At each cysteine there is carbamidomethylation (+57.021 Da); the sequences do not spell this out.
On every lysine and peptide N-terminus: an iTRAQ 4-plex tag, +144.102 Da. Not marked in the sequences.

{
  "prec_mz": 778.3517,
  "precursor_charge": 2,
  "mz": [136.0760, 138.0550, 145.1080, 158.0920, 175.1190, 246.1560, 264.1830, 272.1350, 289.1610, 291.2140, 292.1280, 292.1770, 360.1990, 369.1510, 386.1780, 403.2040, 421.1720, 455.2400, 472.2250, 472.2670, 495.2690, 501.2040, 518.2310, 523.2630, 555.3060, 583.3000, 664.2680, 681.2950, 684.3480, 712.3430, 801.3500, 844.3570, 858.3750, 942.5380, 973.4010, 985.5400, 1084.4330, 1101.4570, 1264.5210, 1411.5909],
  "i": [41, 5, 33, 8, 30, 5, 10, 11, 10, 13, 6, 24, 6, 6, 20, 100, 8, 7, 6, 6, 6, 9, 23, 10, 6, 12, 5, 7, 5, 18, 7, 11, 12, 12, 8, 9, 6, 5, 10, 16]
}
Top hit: FYQEYYN[Deamidated]NNR (confidence 99%)
Formula: C68[13C]3H94N17[15N]O22; Calculated mass: 1554.6861 Da; Precursor error: +1.8 ppm; Intensity explained: 80%; Species: Mus musculus; Neutral mass: 1554.689 Da; Order not shown by the fragments: none
Annotation:
- y3+, 403.2040
- imm Y, 136.0760
- cleaved tag, 145.1080
- y1+, 175.1190
- b1+, 292.1770
- y4+, 518.2310
- y3-NH3+, 386.1780
- b4+, 712.3430
- b3+, 583.3000
- b5-NH3+, 858.3750
- y2-NH3+, 272.1350
- y6+, 844.3570
- y9+, 1264.5210
- a1+, 264.1830
- y2+, 289.1610
- y4-NH3+, 501.2040
- y1-NH3+, 158.0920
- int YQE, 421.1720
- y7+, 973.4010
- b2+, 455.2400
- y5+, 681.2950
- int YQ, 292.1280
- a3+, 555.3060
- y8-NH3+, 1084.4330
- a4+, 684.3480
- y8+, 1101.4570
- y5-NH3+, 664.2680

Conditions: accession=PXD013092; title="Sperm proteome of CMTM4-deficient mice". Species sampled: Mus musculus. Experimental condition: material: sperm; itraq mix: Cmtm4 knockout and wild type. Peptides were generated by digestion with trypsin. The instrument in this experiment was Q Exactive.